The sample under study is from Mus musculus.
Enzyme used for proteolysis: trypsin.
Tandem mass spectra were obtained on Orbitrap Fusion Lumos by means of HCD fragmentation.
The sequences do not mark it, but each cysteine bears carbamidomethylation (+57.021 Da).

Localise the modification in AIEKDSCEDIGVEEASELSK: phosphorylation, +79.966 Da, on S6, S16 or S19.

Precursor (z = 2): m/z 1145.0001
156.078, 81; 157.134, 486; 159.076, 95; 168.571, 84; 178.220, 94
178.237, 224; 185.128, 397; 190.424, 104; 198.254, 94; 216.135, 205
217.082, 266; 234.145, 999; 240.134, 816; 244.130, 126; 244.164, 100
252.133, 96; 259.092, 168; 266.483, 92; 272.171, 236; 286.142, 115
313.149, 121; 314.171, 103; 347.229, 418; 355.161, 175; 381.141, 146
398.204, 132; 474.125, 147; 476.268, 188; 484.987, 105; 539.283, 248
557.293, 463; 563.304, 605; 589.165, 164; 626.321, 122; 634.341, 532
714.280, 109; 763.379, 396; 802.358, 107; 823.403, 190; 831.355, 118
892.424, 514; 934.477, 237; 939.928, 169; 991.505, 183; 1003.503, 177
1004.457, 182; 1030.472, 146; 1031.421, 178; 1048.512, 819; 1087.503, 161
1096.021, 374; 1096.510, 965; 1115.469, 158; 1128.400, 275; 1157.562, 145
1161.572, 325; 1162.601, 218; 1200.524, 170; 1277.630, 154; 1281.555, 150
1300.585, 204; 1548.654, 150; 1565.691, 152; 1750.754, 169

The modification lies on S6, hence AIEKDS(+79.97)CEDIGVEEASELSK. Compatible with y(5) at 563.304, y(6) at 634.341 and y(10) at 1048.512: S6. Not compatible: S16. A modification at S6 accounts for y(2) at 234.145, y(5) at 563.304 and y(10) at 1048.512, whereas one at S19 does not.

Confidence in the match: secure
Labelled peaks: {"234.145": "y(2)", "347.229": "y(3)", "476.268": "y(4)", "563.304": "y(5)", "634.341": "y(6)", "763.379": "y(7)", "892.424": "y(8)", "991.505": "y(9)", "1048.512": "y(10)", "1565.691": "y(14)", "185.128": "b(2)", "314.171": "b(3)", "557.293": "b(5)", "1128.400": "b(9)", "216.135": "y(2)-H2O", "1548.654": "y(14)-NH3", "539.283": "b(5)-H2O", "626.321": "b(6)-H3PO4", "1200.524": "b(11)-H3PO4", "157.134": "a(2)", "1096.021": "parent-H3PO4 2+", "159.076": "int AS", "217.082": "int SE", "244.130": "int KD", "259.092": "int EE", "286.142": "int DIG"}